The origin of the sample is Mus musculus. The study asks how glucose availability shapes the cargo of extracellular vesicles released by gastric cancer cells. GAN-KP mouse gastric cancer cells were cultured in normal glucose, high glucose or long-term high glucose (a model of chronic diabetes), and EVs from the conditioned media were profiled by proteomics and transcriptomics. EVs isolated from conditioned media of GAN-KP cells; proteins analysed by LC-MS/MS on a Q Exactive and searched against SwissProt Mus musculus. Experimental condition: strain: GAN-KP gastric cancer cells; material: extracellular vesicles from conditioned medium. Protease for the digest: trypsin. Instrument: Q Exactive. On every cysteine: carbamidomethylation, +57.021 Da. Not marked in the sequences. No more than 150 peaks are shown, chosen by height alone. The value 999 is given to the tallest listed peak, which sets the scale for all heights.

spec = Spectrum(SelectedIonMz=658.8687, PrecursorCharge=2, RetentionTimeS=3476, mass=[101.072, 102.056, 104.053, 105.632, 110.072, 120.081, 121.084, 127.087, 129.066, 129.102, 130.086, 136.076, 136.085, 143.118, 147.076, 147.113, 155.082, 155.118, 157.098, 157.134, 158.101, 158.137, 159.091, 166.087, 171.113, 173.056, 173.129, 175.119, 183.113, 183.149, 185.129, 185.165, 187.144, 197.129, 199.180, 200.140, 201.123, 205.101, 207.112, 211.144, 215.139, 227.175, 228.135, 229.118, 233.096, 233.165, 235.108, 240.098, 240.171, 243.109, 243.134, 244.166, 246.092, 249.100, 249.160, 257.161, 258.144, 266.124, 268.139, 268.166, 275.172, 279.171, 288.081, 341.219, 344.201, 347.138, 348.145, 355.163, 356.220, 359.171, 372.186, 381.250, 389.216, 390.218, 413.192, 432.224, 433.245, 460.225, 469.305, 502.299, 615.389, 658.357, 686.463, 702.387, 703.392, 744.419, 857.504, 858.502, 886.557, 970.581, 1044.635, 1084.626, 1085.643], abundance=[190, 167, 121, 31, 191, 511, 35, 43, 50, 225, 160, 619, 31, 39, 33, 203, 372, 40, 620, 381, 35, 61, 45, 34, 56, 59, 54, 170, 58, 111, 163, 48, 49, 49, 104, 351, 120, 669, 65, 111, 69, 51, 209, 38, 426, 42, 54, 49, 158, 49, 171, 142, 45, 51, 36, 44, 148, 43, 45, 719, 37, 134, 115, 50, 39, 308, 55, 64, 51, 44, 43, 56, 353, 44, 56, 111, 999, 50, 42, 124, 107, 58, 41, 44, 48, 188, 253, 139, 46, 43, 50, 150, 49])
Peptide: TMNILELINQK (confidence 99%)
Modifications: none; Monoisotopic mass: 1315.7170 Da; Precursor mass error: +4.5 ppm; Share of listed intensity explained: 34%; Bonds covered: 9 of 10
Peak assignments:
| m/z | ion |
|---|---|
| 101.072 | immonium Q |
| 102.056 | immonium E |
| 104.053 | immonium M |
| 129.102 | y1-18 |
| 130.086 | y1-17 |
| 147.113 | y1 |
| 205.101 | a2 |
| 233.096 | b2 |
| 257.161 | y2-18 |
| 258.144 | y2-17 |
| 275.172 | y2 |
| 341.219 | internal NIL |
| 347.138 | b3 |
| 348.145 | b3 isotope |
| 356.220 | internal ILE |
| 372.186 | y3-17 |
| 389.216 | y3 |
| 390.218 | y3 isotope |
| 460.225 | b4 |
| 469.305 | internal ILEL |
| 502.299 | y4 |
| 615.389 | y5 |
| 744.419 | y6 |
| 857.504 | y7 |
| 858.502 | y7 isotope |
| 970.581 | y8 |
| 1084.626 | y9 |